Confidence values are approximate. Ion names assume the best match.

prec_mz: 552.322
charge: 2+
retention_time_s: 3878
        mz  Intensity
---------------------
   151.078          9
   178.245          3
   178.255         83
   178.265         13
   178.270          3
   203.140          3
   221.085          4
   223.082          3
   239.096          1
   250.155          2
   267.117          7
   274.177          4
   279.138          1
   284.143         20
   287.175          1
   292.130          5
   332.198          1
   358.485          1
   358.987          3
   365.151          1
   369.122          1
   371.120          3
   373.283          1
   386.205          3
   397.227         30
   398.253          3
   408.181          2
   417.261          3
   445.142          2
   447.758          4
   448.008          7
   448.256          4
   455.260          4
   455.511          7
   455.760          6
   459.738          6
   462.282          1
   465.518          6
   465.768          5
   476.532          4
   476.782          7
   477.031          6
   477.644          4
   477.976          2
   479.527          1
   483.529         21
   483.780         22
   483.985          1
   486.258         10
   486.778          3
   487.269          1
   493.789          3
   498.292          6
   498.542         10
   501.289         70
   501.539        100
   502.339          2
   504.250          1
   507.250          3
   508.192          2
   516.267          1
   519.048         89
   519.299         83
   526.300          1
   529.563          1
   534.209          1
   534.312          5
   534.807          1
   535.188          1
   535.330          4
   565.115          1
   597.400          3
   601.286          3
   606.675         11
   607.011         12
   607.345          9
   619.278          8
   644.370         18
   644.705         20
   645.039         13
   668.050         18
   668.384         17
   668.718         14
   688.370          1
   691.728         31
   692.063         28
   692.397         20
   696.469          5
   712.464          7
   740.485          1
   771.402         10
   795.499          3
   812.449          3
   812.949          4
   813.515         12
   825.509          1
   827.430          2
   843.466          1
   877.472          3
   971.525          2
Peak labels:
m/z 279.138: y2 +M(ox)L
m/z 408.181: y3 +E
m/z 507.250: y4 +V
m/z 877.472: y7 +KEI
m/z 597.400: b5
m/z 696.469: b6 +V
m/z 825.509: b7 +E
m/z 486.778: b8 2+ +M(ox)
m/z 487.269: y8-NH3 2+
Proposed peptide: ILKEIVEM(ox)L
ID confidence: good
Modifications: oxidation on M8; Elemental formula: C50H90N10O15S; Monoisotopic mass: 1102.6308 Da; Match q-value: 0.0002; Taxon: Homo sapiens; Order not fixed by the main ion series: K3-I5

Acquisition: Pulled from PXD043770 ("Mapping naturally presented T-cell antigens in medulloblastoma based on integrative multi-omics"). The sample was prepared from Homo sapiens. Tissue lysed in CHAPS buffer; HLA-I (W6/32) and HLA-II (Tü39/L243) immunoaffinity purification, TFA elution, ultrafiltration; some ZipTip C18 desalted, others direct injection; label-free DDA on Orbitrap Fusion Lumos. The sample: material: brain tumor tissue; clinical group: medulloblastoma; extract: HLA class I immunoprecipitation (W6/32). The peptides were not produced by a protease digestion step. Acquisition: CID on Orbitrap Fusion Lumos.